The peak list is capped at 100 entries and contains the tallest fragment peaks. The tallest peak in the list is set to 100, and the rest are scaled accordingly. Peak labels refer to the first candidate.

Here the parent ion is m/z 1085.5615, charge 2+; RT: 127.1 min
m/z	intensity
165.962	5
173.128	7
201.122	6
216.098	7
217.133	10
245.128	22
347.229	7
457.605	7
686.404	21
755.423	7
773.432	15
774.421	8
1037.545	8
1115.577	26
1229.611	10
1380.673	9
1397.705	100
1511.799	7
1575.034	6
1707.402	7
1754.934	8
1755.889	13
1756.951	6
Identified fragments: 347.23 [y3 +SIK], 686.40 [y6 +PLE], 1115.58 [y10], 1229.61 [y11 +N], 1754.93 [y16], 201.12 [b2 +SL], 773.43 [b7], 1397.71 [b13], 755.42 [b7-H2O], 1037.55 [b10-H2O], 1380.67 [b13-NH3], 173.13 [a2], 216.10 [NT internal], 217.13 [PF-CO internal], 245.13 [PF internal]
Plausible peptides:
#1 SLNTPFIPANPNMSPLESIK, probability 90%
Mods: none
Elemental formula: C97H156N24O30S
Theoretical neutral mass: 2169.1140 Da
Intensity explained: 82%
Cleavages seen: 8 of 19
Peptide ends: one end was not made by the enzyme
Stretches of unproven order: S1-L2, N3-T4, P5-I7, P8-A9, P11-M13, P15-E17, S18-K20

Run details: The sample material stems from Homo sapiens. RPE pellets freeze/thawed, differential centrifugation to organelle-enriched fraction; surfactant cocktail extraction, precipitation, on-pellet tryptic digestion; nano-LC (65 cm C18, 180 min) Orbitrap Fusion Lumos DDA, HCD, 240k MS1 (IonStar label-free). Experimental condition: material: retinal pigment epithelium, organelle-enriched fraction; clinical group: no AMD (Minnesota Grading System stage 1). The proteins underwent trypsin digestion. The measurements were made on Orbitrap Fusion Lumos.